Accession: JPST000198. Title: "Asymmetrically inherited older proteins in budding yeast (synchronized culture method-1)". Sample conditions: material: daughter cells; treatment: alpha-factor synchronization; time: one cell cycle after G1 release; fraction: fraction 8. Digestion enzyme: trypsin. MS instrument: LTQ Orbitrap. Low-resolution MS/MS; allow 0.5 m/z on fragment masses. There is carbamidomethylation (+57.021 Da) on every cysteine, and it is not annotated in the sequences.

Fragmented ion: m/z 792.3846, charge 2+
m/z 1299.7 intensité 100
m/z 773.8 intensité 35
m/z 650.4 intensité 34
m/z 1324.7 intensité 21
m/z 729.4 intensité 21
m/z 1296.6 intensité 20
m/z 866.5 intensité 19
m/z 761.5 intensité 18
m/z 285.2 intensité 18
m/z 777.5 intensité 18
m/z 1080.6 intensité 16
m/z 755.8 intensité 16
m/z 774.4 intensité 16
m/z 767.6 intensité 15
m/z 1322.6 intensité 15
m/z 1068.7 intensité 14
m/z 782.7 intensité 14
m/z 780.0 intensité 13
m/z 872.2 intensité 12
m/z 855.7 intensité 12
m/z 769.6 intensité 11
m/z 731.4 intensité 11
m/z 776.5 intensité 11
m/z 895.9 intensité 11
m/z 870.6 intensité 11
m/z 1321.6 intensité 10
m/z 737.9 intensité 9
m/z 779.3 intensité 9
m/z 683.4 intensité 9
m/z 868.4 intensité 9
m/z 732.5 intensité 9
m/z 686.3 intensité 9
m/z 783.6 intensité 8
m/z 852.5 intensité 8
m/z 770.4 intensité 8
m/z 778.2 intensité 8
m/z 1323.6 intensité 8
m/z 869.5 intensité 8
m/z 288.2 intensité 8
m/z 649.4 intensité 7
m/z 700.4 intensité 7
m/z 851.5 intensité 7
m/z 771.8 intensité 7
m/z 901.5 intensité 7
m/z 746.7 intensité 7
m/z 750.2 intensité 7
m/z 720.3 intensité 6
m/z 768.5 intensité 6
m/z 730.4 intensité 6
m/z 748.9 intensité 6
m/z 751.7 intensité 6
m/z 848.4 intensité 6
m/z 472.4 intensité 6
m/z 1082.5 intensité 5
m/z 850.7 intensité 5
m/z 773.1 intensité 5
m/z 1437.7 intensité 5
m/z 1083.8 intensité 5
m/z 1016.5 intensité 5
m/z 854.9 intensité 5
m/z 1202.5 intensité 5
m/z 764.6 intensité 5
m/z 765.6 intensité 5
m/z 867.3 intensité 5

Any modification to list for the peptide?
Nope.

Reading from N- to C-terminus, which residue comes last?
R, that is, arginine.

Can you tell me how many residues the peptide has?
13 residues.

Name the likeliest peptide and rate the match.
{"FHPWDQSPSVDLR": "very strong"}

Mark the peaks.
288.2,y2
686.3,y6
773.8,y7
901.5,y8
1016.5,y9
1202.5,y10
1299.7,y11
650.4,y11^2
285.2,b2
683.4,b5
1082.5,b9
1296.6,b11

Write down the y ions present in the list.
y2, y6, y7, y8, y9, y10 and y11.

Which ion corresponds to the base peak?
At m/z 1299.7 the ion is y11, which denotes the last 11 residues (PWDQSPSVDLR), charge 1+.

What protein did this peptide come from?
Protein MSS51, mitochondrial (MSS51, P32335), residues 61 to 73.